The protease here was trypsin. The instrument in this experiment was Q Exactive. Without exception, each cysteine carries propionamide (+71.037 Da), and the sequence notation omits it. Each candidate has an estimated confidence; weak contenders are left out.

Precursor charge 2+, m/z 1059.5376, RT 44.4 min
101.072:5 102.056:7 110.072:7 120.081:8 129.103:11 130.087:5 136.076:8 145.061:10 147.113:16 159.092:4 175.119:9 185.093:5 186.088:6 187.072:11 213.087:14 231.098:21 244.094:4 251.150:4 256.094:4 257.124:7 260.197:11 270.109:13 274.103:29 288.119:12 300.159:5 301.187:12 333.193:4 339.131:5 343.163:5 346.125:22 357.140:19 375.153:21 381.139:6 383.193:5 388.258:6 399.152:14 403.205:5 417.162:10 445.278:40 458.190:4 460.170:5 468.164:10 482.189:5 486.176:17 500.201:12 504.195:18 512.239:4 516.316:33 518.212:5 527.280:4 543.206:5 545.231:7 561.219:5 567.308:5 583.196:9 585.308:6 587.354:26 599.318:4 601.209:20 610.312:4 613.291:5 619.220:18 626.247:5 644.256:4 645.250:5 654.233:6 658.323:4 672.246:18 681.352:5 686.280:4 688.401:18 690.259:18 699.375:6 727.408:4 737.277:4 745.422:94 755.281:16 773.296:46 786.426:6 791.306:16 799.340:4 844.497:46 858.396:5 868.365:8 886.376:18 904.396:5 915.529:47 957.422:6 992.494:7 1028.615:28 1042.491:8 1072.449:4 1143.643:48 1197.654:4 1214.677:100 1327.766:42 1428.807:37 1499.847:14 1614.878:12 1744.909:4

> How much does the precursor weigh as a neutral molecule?
2117.061 Da, the result of (m/z minus 1.00728) times 2.

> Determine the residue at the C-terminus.
The residue is lysine (K).

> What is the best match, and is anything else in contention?
SGETEDATIADLAVGTAAGQIK
Match confidence: confident, 99%

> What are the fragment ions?
147.113 (y1), 260.197 (y2), 388.258 (y3), 445.278 (y4), 516.316 (y5), 587.354 (y6), 688.401 (y7), 745.422 (y8), 844.497 (y9), 915.529 (y10), 1028.615 (y11), 1143.643 (y12), 1214.677 (y13), 1327.766 (y14), 1428.807 (y15), 1499.847 (y16), 1614.878 (y17), 145.061 (b2), 274.103 (b3), 375.153 (b4), 504.195 (b5), 619.220 (b6), 690.259 (b7), 791.306 (b8), 904.396 (b9), 129.103 (y1-H2O), 130.087 (y1-NH3), 727.408 (y8-H2O), 1197.654 (y13-NH3), 256.094 (b3-H2O), 357.140 (b4-H2O), 601.209 (b6-H2O), 672.246 (b7-H2O), 773.296 (b8-H2O), 886.376 (b9-H2O), 957.422 (b10-H2O), 1072.449 (b11-H2O), 186.088 (internal GQ), 187.072 (internal GE), 213.087 (internal ET-H2O), 231.098 (internal ET), 257.124 (internal AGQ), 270.109 (internal GET-H2O), 288.119 (internal GET), 300.159 (internal IAD), 346.125 (internal TED), 417.162 (internal GETE), 101.072 (imm Q), 102.056 (imm E)

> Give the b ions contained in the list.
b2, b3, b4, b5, b6, b7, b8 and b9.

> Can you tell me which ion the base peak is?
m/z 1214.677 represents y13, namely the last 13 residues (ADLAVGTAAGQIK), charge 1+.

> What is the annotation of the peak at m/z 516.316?
The m/z 516.316 peak is y5, meaning the last 5 residues (AGQIK), charge 1+.